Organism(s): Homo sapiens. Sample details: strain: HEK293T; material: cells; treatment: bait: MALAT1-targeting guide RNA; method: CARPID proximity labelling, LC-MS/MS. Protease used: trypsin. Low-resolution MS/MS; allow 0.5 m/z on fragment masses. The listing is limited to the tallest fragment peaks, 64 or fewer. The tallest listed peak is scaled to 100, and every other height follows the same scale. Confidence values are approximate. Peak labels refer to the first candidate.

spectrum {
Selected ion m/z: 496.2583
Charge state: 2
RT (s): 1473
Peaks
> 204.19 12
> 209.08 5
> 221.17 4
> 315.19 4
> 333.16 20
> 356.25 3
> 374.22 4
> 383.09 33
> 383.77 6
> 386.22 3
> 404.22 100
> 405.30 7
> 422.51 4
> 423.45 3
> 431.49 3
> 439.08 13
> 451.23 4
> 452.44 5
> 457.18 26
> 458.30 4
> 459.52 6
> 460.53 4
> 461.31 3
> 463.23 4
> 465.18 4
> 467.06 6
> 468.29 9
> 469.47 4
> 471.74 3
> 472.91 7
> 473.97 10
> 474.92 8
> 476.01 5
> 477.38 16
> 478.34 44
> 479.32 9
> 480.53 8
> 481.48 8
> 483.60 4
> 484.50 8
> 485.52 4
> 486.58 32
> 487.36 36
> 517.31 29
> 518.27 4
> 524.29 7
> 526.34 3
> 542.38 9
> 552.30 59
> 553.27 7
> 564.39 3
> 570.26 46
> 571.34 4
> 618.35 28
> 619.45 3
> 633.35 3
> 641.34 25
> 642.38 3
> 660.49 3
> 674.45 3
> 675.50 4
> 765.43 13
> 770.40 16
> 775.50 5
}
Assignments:
204.19: y2+
333.16: y3+
404.22: y4+
517.31: y5+
618.35: y6+
765.43: y7+
383.09: y7++
374.22: b3+
315.19: y3-H2O+
209.08: b2-H2O+
356.25: b3-H2O+
457.18: b4-H2O+
570.26: b5-H2O+
641.34: b6-H2O+
770.40: b7-H2O+
487.36: prec-H2O++
405.30: y4+ M+1
458.30: b4-H2O+ M+1
518.27: y5+ M+1
571.34: b5-H2O+ M+1
619.45: y6+ M+1
642.38: b6-H2O+ M+1
Rank 1: EPFTIAQ[Deamidated]GK (0.99)
Modifications: deamidation on Q7
Molecular formula: C45H70N10O15
Calculated monoisotopic mass: 990.5022 Da
Backbone bonds with an ion: 6 of 8
Protein: Protein DEK (DEK, P35659)
Residues: 76-84
Organism: Homo sapiens
Observed mass: 990.502 Da